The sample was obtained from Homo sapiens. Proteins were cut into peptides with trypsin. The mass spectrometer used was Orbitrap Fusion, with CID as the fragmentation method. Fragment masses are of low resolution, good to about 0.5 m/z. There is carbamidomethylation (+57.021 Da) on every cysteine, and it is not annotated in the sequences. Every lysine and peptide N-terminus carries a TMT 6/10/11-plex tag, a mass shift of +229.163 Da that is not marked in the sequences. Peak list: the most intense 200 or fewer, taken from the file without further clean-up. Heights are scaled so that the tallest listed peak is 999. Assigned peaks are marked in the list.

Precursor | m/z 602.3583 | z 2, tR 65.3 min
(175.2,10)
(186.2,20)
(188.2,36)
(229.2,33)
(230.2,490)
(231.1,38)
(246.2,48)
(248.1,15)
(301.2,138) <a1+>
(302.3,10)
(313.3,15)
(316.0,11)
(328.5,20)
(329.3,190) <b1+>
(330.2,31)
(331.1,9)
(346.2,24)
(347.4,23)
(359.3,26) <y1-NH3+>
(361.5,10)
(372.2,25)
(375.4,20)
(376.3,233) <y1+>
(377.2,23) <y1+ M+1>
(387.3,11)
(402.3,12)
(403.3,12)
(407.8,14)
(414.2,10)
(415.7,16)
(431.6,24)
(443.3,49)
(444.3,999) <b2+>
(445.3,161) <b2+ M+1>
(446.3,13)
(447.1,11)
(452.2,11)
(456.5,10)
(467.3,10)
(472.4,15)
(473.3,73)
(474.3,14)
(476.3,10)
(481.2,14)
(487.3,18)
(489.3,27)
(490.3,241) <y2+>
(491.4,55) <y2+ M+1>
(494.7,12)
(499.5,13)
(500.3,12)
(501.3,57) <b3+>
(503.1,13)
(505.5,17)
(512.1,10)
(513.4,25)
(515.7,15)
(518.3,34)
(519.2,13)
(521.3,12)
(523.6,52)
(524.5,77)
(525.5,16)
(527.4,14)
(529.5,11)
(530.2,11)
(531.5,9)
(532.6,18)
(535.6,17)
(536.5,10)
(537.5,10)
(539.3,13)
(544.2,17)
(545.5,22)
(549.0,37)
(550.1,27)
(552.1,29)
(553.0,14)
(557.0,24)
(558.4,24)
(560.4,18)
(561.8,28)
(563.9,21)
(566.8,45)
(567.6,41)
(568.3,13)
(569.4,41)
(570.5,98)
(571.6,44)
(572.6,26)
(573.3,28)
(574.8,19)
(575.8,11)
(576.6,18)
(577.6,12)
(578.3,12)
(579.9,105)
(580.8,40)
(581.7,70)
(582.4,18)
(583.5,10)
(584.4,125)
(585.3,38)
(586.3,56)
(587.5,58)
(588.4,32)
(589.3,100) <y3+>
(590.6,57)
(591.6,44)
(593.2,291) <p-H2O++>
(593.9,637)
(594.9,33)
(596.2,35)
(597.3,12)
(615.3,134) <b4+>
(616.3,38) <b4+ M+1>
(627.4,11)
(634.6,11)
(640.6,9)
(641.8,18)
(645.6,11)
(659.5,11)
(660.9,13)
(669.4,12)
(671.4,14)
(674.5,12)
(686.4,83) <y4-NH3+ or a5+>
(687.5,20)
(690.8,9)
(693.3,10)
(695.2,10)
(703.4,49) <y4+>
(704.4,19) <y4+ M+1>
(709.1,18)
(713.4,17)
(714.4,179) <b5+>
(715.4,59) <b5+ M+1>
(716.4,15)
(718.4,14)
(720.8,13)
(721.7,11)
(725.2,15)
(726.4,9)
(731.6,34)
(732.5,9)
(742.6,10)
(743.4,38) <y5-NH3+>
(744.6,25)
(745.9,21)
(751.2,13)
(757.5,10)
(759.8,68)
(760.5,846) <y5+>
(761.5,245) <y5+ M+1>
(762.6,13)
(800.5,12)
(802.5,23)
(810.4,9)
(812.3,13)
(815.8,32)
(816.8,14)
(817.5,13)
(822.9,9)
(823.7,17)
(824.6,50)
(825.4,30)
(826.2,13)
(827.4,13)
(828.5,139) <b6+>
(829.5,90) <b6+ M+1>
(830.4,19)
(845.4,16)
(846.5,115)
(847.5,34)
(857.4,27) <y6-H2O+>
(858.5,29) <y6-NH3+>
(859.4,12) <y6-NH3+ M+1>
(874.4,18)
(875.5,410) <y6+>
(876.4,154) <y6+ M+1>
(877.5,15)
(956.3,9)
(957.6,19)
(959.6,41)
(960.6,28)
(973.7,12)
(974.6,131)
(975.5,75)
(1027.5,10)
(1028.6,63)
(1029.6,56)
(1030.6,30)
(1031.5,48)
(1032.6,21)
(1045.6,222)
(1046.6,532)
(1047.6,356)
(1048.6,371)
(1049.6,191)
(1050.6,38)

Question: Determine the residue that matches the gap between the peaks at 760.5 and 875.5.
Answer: A difference of 115.0 is observed; it matches aspartate (D), residue mass 115.0.

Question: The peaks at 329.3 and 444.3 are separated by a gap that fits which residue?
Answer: They sit 115.0 apart, and that matches aspartate (D) (residue mass 115.0).

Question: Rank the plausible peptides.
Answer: VDGNVNK
Est. probability: 0.99

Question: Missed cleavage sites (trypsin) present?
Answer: Zero.